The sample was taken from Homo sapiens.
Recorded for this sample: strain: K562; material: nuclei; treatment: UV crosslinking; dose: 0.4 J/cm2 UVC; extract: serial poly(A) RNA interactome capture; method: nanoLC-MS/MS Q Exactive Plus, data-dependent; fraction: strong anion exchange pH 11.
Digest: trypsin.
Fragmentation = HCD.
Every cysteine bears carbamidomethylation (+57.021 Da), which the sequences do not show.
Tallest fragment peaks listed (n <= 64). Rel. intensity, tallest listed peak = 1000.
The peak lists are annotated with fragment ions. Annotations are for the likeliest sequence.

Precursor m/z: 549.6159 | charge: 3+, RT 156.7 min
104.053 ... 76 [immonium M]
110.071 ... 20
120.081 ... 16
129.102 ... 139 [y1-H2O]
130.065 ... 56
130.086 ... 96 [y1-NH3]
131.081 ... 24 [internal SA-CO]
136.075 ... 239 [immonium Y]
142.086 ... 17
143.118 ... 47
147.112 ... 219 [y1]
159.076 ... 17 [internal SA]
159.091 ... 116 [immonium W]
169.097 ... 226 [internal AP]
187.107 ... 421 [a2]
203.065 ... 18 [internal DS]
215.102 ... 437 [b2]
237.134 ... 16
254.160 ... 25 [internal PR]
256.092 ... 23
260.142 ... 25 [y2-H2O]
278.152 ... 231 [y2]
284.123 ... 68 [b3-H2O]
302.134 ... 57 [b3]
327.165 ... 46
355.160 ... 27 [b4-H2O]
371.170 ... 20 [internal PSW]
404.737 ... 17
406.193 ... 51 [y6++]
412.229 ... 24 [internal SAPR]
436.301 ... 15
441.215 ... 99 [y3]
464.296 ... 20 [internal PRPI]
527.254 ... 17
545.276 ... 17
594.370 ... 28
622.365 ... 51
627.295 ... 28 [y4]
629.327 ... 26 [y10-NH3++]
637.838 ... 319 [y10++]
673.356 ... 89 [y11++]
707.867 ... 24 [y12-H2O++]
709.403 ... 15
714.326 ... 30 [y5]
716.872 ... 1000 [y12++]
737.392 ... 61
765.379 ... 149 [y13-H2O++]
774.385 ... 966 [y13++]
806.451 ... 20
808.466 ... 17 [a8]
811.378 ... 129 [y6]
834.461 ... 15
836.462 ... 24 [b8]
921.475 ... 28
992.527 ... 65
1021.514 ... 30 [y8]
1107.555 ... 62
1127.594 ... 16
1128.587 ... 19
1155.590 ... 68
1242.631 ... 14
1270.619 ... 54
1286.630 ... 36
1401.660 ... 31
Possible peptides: {"VDSAPRPIPSWYMK": "secure"}
Formula: C76H115N19O20S
Error: -1.7 ppm
Bond coverage: 11 of 13
Species: Homo sapiens